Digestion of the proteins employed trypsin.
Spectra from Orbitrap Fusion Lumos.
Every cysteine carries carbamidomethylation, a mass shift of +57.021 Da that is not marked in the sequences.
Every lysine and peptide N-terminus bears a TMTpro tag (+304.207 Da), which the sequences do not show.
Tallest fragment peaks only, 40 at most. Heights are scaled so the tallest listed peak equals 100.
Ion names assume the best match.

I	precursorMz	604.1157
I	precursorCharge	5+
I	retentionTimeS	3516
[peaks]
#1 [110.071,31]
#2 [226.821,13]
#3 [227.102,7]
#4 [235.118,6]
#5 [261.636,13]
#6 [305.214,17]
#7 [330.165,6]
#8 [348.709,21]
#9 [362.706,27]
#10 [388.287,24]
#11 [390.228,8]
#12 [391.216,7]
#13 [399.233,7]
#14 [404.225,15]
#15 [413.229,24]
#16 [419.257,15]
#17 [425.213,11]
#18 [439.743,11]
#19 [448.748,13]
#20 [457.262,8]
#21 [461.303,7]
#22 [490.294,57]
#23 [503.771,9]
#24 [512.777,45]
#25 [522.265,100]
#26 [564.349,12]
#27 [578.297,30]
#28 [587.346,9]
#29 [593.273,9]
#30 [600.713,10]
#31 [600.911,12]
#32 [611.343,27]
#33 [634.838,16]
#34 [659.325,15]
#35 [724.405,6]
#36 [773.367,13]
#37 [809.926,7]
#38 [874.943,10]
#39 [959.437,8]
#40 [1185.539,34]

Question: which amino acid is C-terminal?
Arginine [R].

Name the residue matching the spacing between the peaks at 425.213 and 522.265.
The step is 97.052; proline (P) has residue mass 97.053 and matches it.

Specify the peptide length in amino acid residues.
Length: 20 residues.

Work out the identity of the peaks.
425.213: y3, 522.265: y4, 261.636: y4++, 659.325: y5, 330.165: y5++, 773.367: y6, 959.437: y7, 1185.539: y9, 593.273: y9++, 874.943: y11++, 419.257: b1, 490.294: b2, 587.346: b3, 724.405: b4, 362.706: b4++, 413.229: b5++, 448.748: b6++, 512.777: b7++, 578.297: b8++, 634.838: b9++, 611.343: b11+++, 404.225: b5-H2O++, 439.743: b6-H2O++, 503.771: b7-H2O++, 600.713: prec-NH3^5, 227.102: int. PE, 235.118: int. PH, 564.349: int. MK, 110.071: imm(H), 305.214: intact tag, 600.911: prec-NH3^5 isotope

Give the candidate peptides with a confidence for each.
1. NAPHTAQMLMKPEWNHPYSR [99%]

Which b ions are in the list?
b1, b2, b3, b4, b5, b6, b7, b8, b9 and b11.

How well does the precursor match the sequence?
The expected m/z is 604.1164, making the error -1.2 ppm.

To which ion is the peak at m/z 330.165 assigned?
m/z 330.165 is identified as y5++, representing the last 5 residues (HPYSR), charge 2+.

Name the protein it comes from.
Glycine dehydrogenase (decarboxylating) (gcvP, Q6MPZ6), residues 896 to 915.